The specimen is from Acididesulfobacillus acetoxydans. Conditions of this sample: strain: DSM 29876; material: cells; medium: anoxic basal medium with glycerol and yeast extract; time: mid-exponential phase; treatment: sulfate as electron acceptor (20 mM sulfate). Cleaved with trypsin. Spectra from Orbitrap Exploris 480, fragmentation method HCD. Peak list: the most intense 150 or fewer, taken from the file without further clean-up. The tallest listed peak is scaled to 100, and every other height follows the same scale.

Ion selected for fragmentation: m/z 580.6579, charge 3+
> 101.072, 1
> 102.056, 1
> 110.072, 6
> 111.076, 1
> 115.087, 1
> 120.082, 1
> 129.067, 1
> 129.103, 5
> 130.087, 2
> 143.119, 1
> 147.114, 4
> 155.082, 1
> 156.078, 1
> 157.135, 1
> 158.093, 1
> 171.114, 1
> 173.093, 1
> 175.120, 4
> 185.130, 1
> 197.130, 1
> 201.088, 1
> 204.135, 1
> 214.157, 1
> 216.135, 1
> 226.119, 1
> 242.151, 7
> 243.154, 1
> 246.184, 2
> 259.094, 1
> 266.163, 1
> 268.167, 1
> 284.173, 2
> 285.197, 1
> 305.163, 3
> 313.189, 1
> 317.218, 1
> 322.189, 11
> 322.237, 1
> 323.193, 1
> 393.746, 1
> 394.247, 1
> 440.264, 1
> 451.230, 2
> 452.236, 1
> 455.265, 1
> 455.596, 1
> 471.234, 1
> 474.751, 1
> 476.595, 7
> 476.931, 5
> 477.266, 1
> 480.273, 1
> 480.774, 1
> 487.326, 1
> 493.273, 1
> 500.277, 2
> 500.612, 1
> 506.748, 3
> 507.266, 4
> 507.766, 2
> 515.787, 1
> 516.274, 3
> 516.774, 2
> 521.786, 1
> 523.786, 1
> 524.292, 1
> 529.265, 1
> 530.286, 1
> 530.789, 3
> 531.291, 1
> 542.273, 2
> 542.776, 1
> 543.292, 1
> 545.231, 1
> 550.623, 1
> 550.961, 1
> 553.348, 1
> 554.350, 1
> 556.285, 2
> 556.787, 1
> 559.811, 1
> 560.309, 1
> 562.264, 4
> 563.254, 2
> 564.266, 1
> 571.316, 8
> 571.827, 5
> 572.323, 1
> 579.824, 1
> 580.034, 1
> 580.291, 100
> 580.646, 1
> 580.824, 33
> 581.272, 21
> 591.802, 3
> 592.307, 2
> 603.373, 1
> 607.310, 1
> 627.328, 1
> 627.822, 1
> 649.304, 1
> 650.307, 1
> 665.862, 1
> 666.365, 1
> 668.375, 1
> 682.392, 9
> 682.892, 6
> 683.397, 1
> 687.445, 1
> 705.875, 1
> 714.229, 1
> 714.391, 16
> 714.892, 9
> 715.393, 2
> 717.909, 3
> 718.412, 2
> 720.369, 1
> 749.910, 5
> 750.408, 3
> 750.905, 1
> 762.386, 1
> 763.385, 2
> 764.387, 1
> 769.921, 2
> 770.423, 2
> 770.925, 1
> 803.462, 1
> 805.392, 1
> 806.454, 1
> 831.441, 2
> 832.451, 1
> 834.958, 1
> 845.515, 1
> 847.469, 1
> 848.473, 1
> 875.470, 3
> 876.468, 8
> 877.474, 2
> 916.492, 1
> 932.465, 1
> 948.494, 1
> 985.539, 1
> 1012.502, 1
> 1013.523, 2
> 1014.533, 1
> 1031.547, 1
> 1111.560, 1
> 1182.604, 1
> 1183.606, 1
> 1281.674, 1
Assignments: 147.11 y1 +K, 246.18 y2 +V, 317.22 y3 +A, 487.33 y5 +AV, 687.45 y7 +TV, 665.86 y12++, 714.39 y13++ +P, 749.91 y14++ +A, 500.28 y14+++, 806.45 y15++ +L, 834.96 y16++ +G, 129.07 b2 +AG, 242.15 b3 +L, 313.19 b4 +A, 627.33 b12++, 129.10 y1-H2O, 130.09 y1-NH3, 682.39 y13-CH4SO++, 705.88 y13-NH3++, 717.91 y14-CH4SO++, 101.07 a2, 214.16 a3, 243.15 b3 M+1, 500.61 y14+++ M+1, 666.37 y12++ M+1, 682.89 y13-CH4SO++ M+1, 683.40 y13-CH4SO++ M+2, 714.89 y13++ M+1, 715.39 y13++ M+2, 718.41 y14-CH4SO++ M+1, 750.41 y14++ M+1, 750.91 y14++ M+2
Sequence: AGLAPQM[Oxidation]RPDTVAVAVK
Estimated probability: 99%
Modifications: oxidation on M7 | Elemental formula: C75H130N22O23S | Matched intensity: 22% | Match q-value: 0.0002 | From protein: Protein FixC (DEACI_2543, A0A8S0VXG4) | Position in protein: 170-186
Probably co-isolated: ISKYDLPAPR/2 at m/z 580.33, with 175.12 y1, 440.26 y4, 553.35 y5, 607.31 b5, 668.38 y6, 831.44 y7, 985.54 b9